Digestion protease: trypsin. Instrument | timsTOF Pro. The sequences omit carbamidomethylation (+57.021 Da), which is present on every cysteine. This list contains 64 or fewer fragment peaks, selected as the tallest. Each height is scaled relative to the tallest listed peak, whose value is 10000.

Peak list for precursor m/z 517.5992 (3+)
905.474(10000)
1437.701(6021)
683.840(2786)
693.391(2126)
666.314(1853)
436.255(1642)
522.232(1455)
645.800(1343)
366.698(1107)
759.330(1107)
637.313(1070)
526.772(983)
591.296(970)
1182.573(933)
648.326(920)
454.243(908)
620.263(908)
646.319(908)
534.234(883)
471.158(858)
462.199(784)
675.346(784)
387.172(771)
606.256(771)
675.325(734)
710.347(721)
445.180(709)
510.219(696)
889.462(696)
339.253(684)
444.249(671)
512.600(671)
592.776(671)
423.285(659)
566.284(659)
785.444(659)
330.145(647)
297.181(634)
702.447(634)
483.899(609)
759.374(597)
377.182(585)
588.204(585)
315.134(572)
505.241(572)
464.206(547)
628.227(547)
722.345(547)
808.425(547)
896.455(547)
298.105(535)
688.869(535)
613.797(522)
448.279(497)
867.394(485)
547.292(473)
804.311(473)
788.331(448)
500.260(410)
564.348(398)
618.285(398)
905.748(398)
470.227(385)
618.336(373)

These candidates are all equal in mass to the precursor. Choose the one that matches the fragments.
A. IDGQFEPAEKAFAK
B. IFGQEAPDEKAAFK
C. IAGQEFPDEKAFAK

It is C, IAGQEFPDEKAFAK. Totals of matched b and y ions: 4 for A, 7 for B and 10 for C.

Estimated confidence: 0.99
Assignments:
- y8, 905.474
- y13, 1437.701
- y12++, 683.840
- y6, 693.391
- y4, 436.255
- y9++, 526.772
- y10++, 591.296
- b6, 646.319
- GQEF internal, 462.199
- y12-NH3++, 675.325
- y13-H2O++, 710.347
- y7, 808.425
- y5, 564.348
- PDEK internal, 470.227